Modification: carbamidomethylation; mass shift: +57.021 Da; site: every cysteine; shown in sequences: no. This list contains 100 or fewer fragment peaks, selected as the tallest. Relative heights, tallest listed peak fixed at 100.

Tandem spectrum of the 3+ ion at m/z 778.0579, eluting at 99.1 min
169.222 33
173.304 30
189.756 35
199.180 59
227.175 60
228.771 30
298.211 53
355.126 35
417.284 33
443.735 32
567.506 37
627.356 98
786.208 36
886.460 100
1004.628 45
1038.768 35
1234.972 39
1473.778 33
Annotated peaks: 886.460 y8; 443.735 y8 2+; 227.175 b2; 298.211 b3; 199.180 a2
Shortlist: {"ILAFPSNQFGNQEPGNETQIK": "60%", "another sequence or form": "40%"}

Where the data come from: Source species: Sparus aurata. The digestion used trypsin. Source instrument: Q Exactive.